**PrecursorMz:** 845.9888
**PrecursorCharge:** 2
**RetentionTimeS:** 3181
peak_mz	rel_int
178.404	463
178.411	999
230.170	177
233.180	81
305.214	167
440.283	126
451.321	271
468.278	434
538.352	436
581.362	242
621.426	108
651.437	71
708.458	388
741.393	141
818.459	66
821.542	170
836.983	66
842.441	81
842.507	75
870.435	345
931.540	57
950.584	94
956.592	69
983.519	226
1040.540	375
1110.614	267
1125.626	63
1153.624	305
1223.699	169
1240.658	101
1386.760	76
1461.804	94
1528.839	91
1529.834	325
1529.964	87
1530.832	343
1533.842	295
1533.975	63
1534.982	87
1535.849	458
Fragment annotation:
305.214 → cleaved tag
440.283 → a1
451.321 → y1
468.278 → b1
538.352 → y2
581.362 → b2
651.437 → y3
708.458 → y4
741.393 → b3
821.542 → y5
836.983 → parent-H2O^2
842.441 → a4
870.435 → b4
950.584 → y6
983.519 → b5
1040.540 → b6
1110.614 → y7
1125.626 → a7
1153.624 → b7
1223.699 → y8
1240.658 → b8
Call: [TMTpro]-YIC[Carbamidomethyl]ELGISK[TMTpro]
Posterior probability: 99%
Modified residues: a TMTpro tag on the N-terminus, carbamidomethylation on C3 and a TMTpro tag on K9
Calculated monoisotopic mass: 1689.9621 Da
Error: +0.6 ppm
Explained intensity: 53%
Bond coverage: 8 of 8
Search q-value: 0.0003
Source protein: DNA-directed RNA polymerase III subunit RPC6 (POLR3F, Q9H1D9)
Protein's organism: Homo sapiens
Order taken from the database: none

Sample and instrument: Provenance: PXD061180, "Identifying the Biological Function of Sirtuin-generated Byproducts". The sample was sourced from Homo sapiens. For digestion, trypsin was used. Fragment spectra were generated by HCD and measured on Orbitrap Fusion Lumos.